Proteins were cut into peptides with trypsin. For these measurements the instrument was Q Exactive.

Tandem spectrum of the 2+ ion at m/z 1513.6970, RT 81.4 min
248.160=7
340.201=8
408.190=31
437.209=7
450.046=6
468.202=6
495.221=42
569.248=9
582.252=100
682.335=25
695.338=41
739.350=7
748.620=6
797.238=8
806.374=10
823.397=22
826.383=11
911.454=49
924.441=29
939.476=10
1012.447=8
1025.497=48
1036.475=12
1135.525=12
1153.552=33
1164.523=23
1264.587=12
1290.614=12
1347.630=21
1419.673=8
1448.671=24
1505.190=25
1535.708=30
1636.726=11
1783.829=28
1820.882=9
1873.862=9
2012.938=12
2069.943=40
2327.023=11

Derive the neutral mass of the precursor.
3025.379 Da [(m/z − 1.00728) × 2].

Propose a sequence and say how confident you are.
GMGGLGGGLGSLGGGDFTSTGHQTTQISSC[Carbamidomethyl]TK - 99%

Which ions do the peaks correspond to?
y2 248.160, y3 408.190, y4 495.221, b8-18 569.248, y5 582.252, b9-18 682.335, y6 695.338, b10-18 739.350, y7-17 806.374, y7 823.397, b11-18 826.383, y8 924.441, b12-18 939.476, y9 1025.497, y22^2 1135.525, y10 1153.552, y11 1290.614, y12 1347.630, y30^2 1419.673, y13 1448.671, p-17^2 1505.190, y14 1535.708, y16 1783.829, b22 1873.862, y20 2069.943, y23 2327.023

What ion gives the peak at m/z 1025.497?
Identity of m/z 1025.497: y9 - the last 9 residues (TTQISSCTK), charge 1+.

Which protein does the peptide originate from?
Fibrinogen alpha chain (LOC106578169, A0A1S3N9Y0), residues 337 to 368.

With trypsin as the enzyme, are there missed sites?
There are none.

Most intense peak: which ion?
The signal at m/z 582.252 corresponds to y5, namely the last 5 residues (SSCTK), charge 1+.